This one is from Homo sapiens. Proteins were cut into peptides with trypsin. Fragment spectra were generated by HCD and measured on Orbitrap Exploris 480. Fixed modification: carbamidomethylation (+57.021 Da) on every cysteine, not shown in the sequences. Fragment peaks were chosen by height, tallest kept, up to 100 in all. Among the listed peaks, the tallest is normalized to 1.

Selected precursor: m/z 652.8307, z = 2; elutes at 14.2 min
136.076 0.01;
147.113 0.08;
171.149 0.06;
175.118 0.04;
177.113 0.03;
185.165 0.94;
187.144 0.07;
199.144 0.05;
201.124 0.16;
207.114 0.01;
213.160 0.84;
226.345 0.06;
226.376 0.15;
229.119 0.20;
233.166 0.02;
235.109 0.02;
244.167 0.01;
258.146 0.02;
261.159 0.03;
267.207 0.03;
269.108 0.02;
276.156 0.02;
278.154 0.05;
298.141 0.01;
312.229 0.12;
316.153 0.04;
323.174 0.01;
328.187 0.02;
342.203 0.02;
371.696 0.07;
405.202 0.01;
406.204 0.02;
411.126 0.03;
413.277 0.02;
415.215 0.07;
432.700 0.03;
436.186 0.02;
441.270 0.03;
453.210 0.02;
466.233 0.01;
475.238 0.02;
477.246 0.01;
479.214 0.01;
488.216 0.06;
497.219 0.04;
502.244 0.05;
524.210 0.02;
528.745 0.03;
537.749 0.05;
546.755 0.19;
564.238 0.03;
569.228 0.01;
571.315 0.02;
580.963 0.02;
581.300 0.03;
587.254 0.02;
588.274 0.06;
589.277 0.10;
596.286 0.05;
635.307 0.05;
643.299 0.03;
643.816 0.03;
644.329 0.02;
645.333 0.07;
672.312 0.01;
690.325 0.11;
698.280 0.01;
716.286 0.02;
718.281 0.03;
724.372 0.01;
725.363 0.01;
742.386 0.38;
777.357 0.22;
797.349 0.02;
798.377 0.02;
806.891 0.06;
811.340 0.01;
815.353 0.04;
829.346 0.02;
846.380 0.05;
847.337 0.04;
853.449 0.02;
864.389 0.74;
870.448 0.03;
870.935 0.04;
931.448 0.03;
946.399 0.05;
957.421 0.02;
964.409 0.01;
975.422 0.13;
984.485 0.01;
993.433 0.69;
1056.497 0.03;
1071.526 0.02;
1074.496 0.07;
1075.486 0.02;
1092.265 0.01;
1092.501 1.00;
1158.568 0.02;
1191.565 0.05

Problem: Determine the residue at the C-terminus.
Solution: K, lysine.

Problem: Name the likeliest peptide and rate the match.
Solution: LVVESSTSSHMK [confident, 99%]

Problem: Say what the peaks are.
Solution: 1092.501 y(10), 185.165 a(2), 213.160 b(2), 864.389 y(8), 993.433 y(9), 777.357 y(7), 229.119 internal VE, 546.755 y(10)^2, 201.124 internal VE-CO, 975.422 y(9)-H2O, 312.229 b(3), 690.325 y(6), 589.277 y(5), 147.113 y(1), 1074.496 y(10)-H2O, 415.215 y(3), 171.149 internal VV-CO, 488.216 y(9)-H2O^2, 278.154 y(2), 537.749 y(10)-H2O^2, 1191.565 y(11), 502.244 y(4), 846.380 y(8)-H2O, 596.286 y(11)^2, 199.144 internal VV, 316.153 internal VES, 497.219 y(9)^2, 441.270 b(4), 432.700 y(8)^2, 413.277 a(4), 328.187 internal VVE, 269.108 internal HM, 298.141 internal VES-H2O, 672.312 y(6)-H2O
Probably co-isolated: FSSNQPPAAGSSR/2 at m/z 653.31, with 175.118 y(1), 235.109 b(2), 406.204 y(4), 436.186 b(4), 477.246 y(5), 564.238 b(5), 645.333 y(7), 742.386 y(8), 870.448 y(9), 984.485 y(10), 1071.526 y(11)